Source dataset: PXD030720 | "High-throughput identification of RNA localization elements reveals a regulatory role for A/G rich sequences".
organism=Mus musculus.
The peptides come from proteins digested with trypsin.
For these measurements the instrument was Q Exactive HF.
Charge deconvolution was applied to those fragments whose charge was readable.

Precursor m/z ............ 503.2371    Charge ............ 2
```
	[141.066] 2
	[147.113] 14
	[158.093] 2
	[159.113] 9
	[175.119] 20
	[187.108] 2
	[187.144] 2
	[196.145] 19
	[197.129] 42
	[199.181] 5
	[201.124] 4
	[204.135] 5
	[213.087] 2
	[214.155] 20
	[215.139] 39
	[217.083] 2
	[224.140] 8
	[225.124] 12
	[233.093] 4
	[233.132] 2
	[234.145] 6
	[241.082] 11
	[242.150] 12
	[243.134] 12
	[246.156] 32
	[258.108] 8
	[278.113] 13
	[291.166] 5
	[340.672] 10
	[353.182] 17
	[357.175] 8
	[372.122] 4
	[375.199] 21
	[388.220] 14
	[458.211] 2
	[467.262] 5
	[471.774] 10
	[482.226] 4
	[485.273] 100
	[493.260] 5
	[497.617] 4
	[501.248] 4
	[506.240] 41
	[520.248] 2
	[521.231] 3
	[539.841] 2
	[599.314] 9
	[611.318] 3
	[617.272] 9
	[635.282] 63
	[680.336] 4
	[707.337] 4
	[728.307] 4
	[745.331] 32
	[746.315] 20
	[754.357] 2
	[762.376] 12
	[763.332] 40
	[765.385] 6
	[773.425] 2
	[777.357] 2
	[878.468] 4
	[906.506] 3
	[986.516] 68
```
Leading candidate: ELQEMEAR - near certain
Mass error: -0.0 ppm | Backbone bonds with an ion: 6 of 7 | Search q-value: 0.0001 | From protein: DnaJ homolog subfamily C member 21 (Dnajc21, E9Q8D0) | Residues: 267-274 | Neutral mass: 1004.460 Da | Stretches of unproven order: E1-L2
Annotation:
* 158.093 = y1-NH3
* 175.119 = y1
* 214.155 = int. LQ-CO
* 215.139 = a2
* 225.124 = b2-H2O
* 242.150 = int. LQ
* 243.134 = b2
* 246.156 = y2
* 258.108 = int. QE
* 353.182 = b3-H2O
* 375.199 = y3
* 482.226 = b4-H2O
* 506.240 = y4
* 617.272 = y5-H2O
* 635.282 = y5
* 745.331 = y6-H2O
* 746.315 = y6-NH3